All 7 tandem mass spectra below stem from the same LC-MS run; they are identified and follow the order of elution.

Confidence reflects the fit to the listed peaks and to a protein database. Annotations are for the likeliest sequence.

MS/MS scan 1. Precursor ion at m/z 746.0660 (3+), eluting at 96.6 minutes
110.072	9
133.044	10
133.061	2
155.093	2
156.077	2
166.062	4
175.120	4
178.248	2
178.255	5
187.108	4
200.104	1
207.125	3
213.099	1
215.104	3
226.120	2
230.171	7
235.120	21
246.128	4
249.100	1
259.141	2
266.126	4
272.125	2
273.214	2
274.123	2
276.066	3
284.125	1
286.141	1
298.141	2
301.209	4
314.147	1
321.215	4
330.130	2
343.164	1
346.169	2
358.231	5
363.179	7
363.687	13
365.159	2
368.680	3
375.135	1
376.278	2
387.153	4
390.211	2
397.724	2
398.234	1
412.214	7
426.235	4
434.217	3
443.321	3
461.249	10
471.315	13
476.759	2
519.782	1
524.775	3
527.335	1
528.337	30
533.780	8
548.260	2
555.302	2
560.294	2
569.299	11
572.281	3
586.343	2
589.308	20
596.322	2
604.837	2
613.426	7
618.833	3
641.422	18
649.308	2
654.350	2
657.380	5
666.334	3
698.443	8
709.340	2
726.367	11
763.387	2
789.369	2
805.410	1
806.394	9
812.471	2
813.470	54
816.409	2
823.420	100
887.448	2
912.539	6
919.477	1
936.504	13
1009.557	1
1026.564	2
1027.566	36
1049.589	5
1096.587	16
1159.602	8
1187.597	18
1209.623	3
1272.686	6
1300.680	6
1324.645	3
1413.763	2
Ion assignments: imm(H) 110.072 | imm(C(cam)) 133.044 | y1 175.120 | int DV-CO 187.108 | int QA 200.104 | int PH-CO 207.125 | int DV 215.104 | cleaved tag 230.171 | int PH 235.120 | int C(+57.02)L-CO 246.128 | y2-NH3 259.141 | int HQ 266.126 | int GDV 272.125 | a1 273.214 | int C(+57.02)L 274.123 | int DC(+57.02) 276.066 | int IGD 286.141 | b1 301.209 | int QAN 314.147 | int DVD 330.130 | int GIGD 343.164 | b2 358.231 | int PHQ 363.179 | y6(2+) 363.687 | int VDC(+57.02) 375.135 | int GDVD 387.153 | y3 390.211 | y7(2+) 412.214 | int PHQA 434.217 | a3 443.321 | y4 461.249 | b3 471.315 | b4 528.337 | int PHQAN 548.260 | y5-NH3 572.281 | y5 589.308 | a5 613.426 | b5 641.422 | int PHQANT 649.308 | b6 698.443 | y6-NH3 709.340 | y6 726.367 | y7-H2O 805.410 | y7-NH3 806.394 | b7 813.470 | y7 823.420 | b8 912.539 | y8-NH3 919.477 | y8 936.504 | b9-H2O 1009.557 | b9 1027.566 | y9 1049.589 | a10 1159.602 | b10 1187.597 | y10 1209.623 | a11 1272.686 | b11 1300.680 | y11 1324.645 | b12 1413.763
Call: (+229.16)-AGLGIGDVDC(+57.02)LIPHQANTR, probability 0.99

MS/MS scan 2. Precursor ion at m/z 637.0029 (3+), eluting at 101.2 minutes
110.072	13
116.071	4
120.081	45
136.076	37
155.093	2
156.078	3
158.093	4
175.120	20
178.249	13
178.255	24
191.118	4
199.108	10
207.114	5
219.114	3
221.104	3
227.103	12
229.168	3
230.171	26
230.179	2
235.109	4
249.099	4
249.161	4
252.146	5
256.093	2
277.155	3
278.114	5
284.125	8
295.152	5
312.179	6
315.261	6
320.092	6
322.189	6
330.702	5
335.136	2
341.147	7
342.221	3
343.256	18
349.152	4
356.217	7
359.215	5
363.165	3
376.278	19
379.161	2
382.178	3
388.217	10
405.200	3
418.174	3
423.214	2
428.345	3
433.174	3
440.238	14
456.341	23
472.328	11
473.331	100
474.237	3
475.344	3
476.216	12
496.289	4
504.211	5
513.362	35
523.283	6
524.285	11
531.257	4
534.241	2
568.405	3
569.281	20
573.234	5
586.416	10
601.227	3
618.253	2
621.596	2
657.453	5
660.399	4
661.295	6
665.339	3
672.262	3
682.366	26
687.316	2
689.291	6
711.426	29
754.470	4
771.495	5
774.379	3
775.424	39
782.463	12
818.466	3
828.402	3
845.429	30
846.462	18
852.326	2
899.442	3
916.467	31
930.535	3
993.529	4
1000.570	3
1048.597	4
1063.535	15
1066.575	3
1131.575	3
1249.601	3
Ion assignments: imm(H) 110.072 | imm(F) 120.081 | imm(Y) 136.076 | y1-NH3 158.093 | y1 175.120 | int AF-CO 191.118 | int AY-CO 207.114 | int AF 219.114 | cleaved tag 230.171 | int AY 235.109 | int YL-CO 249.161 | int YL 277.155 | y2-NH3 295.152 | y2 312.179 | a1 315.261 | int GM(+15.99)D 320.092 | b1 343.256 | int FAY 382.178 | y6(2+) 423.214 | a2 428.345 | int IGM(+15.99)D 433.174 | y3 440.238 | b2 456.341 | b3 513.362 | y4 569.281 | b4 660.399 | y5-NH3 665.339 | y5 682.366 | b5-CH4SO 711.426 | b5 775.424 | b6-CH4SO 782.463 | a6 818.466 | y6-NH3 828.402 | y6 845.429 | b6 846.462 | y7-NH3 899.442 | y7 916.467 | b7 993.529 | b8-CH4SO 1000.570 | y8 1063.535 | y10 1249.601
Call: (+229.16)-LIGM(+15.99)DAFAYLEQHR, probability 0.99

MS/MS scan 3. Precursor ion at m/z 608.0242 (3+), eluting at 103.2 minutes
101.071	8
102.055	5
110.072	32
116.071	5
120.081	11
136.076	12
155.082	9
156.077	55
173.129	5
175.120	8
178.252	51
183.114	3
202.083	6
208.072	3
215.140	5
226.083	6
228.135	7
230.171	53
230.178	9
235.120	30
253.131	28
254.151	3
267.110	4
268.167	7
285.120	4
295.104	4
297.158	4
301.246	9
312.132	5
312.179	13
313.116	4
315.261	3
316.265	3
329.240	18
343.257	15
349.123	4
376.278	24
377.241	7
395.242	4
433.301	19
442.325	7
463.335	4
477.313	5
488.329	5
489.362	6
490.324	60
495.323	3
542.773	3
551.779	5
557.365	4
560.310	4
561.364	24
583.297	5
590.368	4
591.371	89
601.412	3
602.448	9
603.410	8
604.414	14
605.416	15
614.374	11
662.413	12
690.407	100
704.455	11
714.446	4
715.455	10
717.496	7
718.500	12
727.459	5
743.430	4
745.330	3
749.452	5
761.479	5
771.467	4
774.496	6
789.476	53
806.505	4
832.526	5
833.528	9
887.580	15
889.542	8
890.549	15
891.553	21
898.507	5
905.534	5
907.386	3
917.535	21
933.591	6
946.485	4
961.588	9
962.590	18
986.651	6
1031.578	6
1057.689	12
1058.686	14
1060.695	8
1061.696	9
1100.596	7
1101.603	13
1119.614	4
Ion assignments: imm(Q) 101.071 | imm(E) 102.055 | imm(F) 120.081 | cleaved tag 230.171 | a1 315.261 | b1 343.257 | y1 376.278 | y2 433.301 | b2 490.324 | b3 561.364 | y4 591.371 | a4 662.413 | b4 690.407 | y5 704.455 | a5 761.479 | b5-H2O 771.467 | b5 789.476 | a6 889.542 | y7 905.534 | b6 917.535 | b7 1031.578 | b8-H2O 1100.596
Call: (+229.16)-IFAEVQNSITGGK(+229.16), probability 0.99

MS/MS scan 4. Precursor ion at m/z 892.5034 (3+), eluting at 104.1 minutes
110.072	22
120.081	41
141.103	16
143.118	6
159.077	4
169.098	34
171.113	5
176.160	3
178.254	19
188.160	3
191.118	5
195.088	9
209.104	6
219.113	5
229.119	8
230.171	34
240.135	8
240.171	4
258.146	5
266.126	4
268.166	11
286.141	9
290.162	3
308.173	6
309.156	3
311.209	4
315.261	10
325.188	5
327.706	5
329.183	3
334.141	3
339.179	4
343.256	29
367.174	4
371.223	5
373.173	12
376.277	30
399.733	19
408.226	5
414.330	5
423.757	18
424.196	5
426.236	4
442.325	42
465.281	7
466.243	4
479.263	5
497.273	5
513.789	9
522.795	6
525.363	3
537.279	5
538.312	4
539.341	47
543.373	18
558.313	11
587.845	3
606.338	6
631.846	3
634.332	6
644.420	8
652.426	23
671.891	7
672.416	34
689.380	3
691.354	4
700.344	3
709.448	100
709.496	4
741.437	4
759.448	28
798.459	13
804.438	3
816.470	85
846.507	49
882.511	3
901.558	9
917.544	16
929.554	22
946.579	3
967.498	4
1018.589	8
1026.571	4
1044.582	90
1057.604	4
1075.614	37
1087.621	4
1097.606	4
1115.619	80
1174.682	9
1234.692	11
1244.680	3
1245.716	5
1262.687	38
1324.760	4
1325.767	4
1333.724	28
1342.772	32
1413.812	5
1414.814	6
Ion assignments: imm(H) 110.072 | imm(F) 120.081 | int AP-CO 141.103 | int GI-CO 143.118 | int GT 159.077 | int AP 169.098 | int GI 171.113 | int AF-CO 191.118 | int HG 195.088 | int AH 209.104 | int AF 219.113 | int ID 229.119 | cleaved tag 230.171 | int APA 240.135 | int SGI 258.146 | int AHG 266.126 | int PAV 268.166 | int GID 286.141 | int HGL 308.173 | a1 315.261 | int PAVG 325.188 | int AVGT 329.183 | int DAF 334.141 | b1 343.256 | int GTAH 367.174 | int SGID 373.173 | y1 376.277 | a2 414.330 | y5(2+) 423.757 | int PAVGT 426.236 | b2 442.325 | int PAVGTA 497.273 | b3-H2O 525.363 | y8(2+) 538.312 | y2 539.341 | b3 543.373 | y9(2+) 587.845 | a4 644.420 | y3 652.426 | y11(2+) 671.891 | b4 672.416 | y4 709.448 | b5-H2O 741.437 | b5 759.448 | b6-H2O 798.459 | b6 816.470 | y5 846.507 | a7 901.558 | y6 917.544 | b7 929.554 | y7 1018.589 | b8-H2O 1026.571 | b8 1044.582 | y8-H2O 1057.604 | y8 1075.614 | a9 1087.621 | b9-H2O 1097.606 | b9 1115.619 | y9 1174.682 | a10 1234.692 | b10-H2O 1244.680 | y10 1245.716 | b10 1262.687 | y11-H2O 1324.760 | y11-H2O M+1 1325.767 | b11 1333.724 | y11 1342.772 | y12 1413.812 | y12 M+1 1414.814
Call: (+229.16)-LVTESGIDAFAPAVGTAHGLYK(+229.16), probability 0.99

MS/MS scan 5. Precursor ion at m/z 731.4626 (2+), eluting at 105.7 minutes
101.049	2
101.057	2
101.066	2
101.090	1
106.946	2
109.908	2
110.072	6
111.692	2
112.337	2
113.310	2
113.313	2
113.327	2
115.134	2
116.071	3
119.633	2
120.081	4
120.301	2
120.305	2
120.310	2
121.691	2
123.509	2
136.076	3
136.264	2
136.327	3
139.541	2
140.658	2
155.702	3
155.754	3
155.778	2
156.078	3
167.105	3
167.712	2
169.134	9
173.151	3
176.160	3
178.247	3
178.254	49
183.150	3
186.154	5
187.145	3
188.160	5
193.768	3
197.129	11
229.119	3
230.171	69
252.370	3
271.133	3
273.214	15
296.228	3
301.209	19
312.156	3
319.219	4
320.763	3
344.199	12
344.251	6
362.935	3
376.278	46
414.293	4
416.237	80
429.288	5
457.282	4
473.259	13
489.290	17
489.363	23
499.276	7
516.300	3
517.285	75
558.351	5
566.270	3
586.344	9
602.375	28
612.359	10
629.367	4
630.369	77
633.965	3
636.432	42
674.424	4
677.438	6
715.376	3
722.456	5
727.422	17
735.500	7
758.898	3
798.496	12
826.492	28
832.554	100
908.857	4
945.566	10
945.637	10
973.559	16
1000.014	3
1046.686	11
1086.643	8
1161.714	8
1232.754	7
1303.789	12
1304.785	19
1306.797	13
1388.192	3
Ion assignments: imm(F) 120.081 | int PV-CO 169.134 | int PV 197.129 | cleaved tag 230.171 | a1 273.214 | b1 301.209 | int PVF 344.199 | y1 376.278 | b2 416.237 | int LPVF 457.282 | a3 489.290 | y2 489.363 | b3-H2O 499.276 | b3 517.285 | a4 602.375 | b4-H2O 612.359 | b4 630.369 | y3 636.432 | p-H2O(2+) 722.456 | b5 727.422 | y4 735.500 | a6 798.496 | b6 826.492 | y5 832.554 | a7 945.566 | y6 945.637 | b7 973.559 | y7 1046.686 | b8 1086.643 | y8 1161.714
Call: (+229.16)-ADTLPVFLK(+229.16), probability 0.99

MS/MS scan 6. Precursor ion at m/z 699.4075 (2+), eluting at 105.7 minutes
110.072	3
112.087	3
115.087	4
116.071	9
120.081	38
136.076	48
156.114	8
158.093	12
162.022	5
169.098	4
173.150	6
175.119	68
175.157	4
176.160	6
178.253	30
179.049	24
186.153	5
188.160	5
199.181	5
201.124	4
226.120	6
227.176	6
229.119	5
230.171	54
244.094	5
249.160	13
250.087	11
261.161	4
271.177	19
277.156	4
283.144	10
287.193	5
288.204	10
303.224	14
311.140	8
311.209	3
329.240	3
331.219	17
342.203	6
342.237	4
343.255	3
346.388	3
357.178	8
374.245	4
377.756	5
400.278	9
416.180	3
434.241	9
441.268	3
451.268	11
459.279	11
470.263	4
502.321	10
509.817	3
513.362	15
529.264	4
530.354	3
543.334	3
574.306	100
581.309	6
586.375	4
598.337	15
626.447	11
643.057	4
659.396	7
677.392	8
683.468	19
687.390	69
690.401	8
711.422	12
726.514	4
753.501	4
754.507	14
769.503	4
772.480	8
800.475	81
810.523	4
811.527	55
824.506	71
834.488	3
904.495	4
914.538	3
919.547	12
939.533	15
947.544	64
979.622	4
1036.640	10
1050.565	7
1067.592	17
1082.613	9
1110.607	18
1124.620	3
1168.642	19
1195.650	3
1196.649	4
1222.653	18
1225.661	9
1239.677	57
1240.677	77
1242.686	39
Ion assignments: imm(R-NH3) 112.087 | imm(F) 120.081 | imm(Y) 136.076 | y1-NH3 158.093 | y1 175.119 | int LL-CO 199.181 | int DL-CO 201.124 | int LL 227.176 | int DL 229.119 | cleaved tag 230.171 | int QD 244.094 | int YI-CO 249.160 | int LF 261.161 | y2-NH3 271.177 | int YI 277.156 | int FY-CO 283.144 | y2 288.204 | a1 303.224 | int FY 311.140 | b1 331.219 | int DLL 342.203 | int QDL 357.178 | int LLF 374.245 | y3-NH3 434.241 | b2-H2O 441.268 | y3 451.268 | b2 459.279 | int QDLL 470.263 | b3 574.306 | y4-NH3 581.309 | y4 598.337 | a4 659.396 | b4 687.390 | p-H2O(2+) 690.401 | y5 711.422 | a5 772.480 | b5 800.475 | y6 824.506 | a6 919.547 | y7 939.533 | b6 947.544 | y8-NH3 1050.565 | y8 1067.592 | a7 1082.613 | b7 1110.607
Call: (+229.16)-TQDLLFYIR, probability 0.99

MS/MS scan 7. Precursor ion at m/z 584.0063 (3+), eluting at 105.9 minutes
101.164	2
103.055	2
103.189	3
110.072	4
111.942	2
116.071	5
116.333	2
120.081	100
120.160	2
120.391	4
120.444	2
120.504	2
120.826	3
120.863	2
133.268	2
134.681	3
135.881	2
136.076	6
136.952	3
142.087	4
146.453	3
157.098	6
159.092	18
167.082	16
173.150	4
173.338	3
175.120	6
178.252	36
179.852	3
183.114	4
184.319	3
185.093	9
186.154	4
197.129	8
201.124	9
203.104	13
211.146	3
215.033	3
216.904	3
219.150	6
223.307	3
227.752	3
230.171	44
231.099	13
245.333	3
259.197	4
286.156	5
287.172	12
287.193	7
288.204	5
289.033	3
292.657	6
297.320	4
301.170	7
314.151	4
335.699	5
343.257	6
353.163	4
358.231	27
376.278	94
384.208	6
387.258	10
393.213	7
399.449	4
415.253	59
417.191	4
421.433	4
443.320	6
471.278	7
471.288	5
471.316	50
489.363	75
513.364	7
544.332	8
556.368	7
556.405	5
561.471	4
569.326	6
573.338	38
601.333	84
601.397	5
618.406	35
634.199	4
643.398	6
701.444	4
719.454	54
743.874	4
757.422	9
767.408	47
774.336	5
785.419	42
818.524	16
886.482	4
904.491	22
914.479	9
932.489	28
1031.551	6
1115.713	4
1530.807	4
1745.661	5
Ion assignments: imm(F) 120.081 | int PS-CO 157.098 | imm(W) 159.092 | int PS-H2O 167.082 | int VT-H2O 183.114 | int PS 185.093 | int VT 201.124 | int TE-CO 203.104 | cleaved tag 230.171 | int TE 231.099 | a1 259.197 | b1 287.193 | y1 376.278 | a2 387.258 | b2 415.253 | y2 489.363 | a3 573.338 | b3 601.333 | y3 618.406 | y4-H2O 701.444 | y4 719.454 | a5 757.422 | b5-H2O 767.408 | b5 785.419 | y5 818.524 | a6 904.491 | b6-H2O 914.479 | b6 932.489 | b7 1031.551
Call: (+229.16)-GQWPSFVTEIK(+229.16), probability 0.99

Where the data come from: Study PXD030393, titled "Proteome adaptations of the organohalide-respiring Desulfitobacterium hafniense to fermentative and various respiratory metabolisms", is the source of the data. The sample was prepared from Desulfitobacterium hafniense DCB-2. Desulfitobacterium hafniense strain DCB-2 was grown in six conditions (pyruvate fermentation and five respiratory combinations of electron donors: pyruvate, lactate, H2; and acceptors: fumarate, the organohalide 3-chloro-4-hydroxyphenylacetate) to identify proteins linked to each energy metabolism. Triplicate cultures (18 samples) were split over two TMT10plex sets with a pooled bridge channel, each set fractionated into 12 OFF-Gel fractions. Sample conditions: strain: DCB-2; material: cells; extract: OFF-Gel peptide fraction; fraction: 05. Enzymatic digestion was performed using trypsin. Run on Orbitrap Fusion Lumos, fragmented with HCD.